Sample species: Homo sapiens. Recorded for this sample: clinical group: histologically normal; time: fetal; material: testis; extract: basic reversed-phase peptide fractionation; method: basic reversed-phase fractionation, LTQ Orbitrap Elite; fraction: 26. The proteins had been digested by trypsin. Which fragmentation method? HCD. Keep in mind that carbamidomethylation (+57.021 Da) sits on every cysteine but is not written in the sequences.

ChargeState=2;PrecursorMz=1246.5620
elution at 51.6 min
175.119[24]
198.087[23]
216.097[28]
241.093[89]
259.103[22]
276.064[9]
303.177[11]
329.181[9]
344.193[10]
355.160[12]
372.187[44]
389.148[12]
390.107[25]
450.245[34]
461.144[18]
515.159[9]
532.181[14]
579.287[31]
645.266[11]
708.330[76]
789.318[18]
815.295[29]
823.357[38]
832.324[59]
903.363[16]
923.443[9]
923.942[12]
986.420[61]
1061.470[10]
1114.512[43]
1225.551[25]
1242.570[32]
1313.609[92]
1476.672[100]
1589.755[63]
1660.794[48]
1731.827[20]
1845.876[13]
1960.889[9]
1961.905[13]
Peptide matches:
1. (carb)-SQICDNAALYAQKYDEEFQR: confident, 99%
Chemical formula: C106H158N30O38S | Calculated monoisotopic mass: 2491.1074 Da | Mass error: +0.8 ppm | Bond coverage: 18 of 19 | From protein: Exportin-2 (CSE1L, P55060) | Position in protein: 269-288 | Species: Homo sapiens | Residues whose order the peaks leave open: S1-Q2
Fragment matches: [(175.119, "y1"), (241.093, "b2-H2O"), (259.103, "b2"), (276.064, "int CD"), (303.177, "y2"), (344.193, "a3"), (355.160, "b3-NH3"), (372.187, "b3"), (389.148, "int ICD"), (390.107, "int CDN"), (450.245, "y3"), (461.144, "int CDNA"), (579.287, "y4"), (708.330, "y5"), (815.295, "b7-NH3"), (823.357, "y6"), (832.324, "b7"), (903.363, "b8"), (923.443, "y15²⁺"), (923.942, "y15²⁺+i"), (986.420, "y7"), (1114.512, "y8"), (1225.551, "y9-NH3"), (1242.570, "y9"), (1313.609, "y10"), (1476.672, "y11"), (1589.755, "y12"), (1660.794, "y13"), (1731.827, "y14"), (1845.876, "y15"), (1960.889, "y16"), (1961.905, "y16+i")]